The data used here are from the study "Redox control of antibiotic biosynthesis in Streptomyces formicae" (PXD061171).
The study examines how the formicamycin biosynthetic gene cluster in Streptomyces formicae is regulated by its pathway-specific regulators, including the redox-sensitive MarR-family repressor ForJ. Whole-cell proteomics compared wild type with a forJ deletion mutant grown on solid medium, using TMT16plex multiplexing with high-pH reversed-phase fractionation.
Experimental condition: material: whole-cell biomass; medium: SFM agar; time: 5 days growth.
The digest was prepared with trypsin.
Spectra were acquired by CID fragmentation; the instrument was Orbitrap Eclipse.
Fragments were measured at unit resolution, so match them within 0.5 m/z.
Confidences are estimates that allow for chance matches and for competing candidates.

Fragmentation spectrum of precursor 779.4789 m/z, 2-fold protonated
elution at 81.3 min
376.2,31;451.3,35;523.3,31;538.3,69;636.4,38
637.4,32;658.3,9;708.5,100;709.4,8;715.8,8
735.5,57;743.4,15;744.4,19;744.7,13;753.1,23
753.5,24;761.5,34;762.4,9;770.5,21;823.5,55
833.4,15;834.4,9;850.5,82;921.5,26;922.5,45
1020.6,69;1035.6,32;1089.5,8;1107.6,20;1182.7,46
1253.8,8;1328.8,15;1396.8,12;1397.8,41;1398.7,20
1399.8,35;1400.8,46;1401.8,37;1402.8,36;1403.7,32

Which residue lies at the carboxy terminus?
Lysine (K)

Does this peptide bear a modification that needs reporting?
Yes, as follows: a TMTpro tag on the N-terminus and a TMTpro tag on K9.

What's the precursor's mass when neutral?
Using (m/z − 1.00728) × 2, the mass is 1556.943 Da.

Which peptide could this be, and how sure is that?
(tmtpro)-AFLVDAVSK(tmtpro) (99%)

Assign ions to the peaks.
| m/z | ion |
|---|---|
| 376.2 | b1 |
| 451.3 | y1 |
| 523.3 | b2 |
| 538.3 | y2 |
| 636.4 | b3 |
| 708.5 | y4 |
| 709.4 | y4 isotope |
| 735.5 | b4 |
| 770.5 | parent-H2O²⁺ |
| 823.5 | y5 |
| 850.5 | b5 |
| 921.5 | b6 |
| 922.5 | y6 |
| 1020.6 | b7 |
| 1035.6 | y7 |
| 1089.5 | b8-H2O |
| 1107.6 | b8 |
| 1182.7 | y8 |

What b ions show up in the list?
b1, b2, b3, b4, b5, b6, b7 and b8.

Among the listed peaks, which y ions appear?
y1, y2, y4, y5, y6, y7 and y8.

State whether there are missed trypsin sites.
No site was missed.

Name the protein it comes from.
1-deoxy-D-xylulose-5-phosphate synthase (dxs, A0A291QIA1), residues 30 to 38.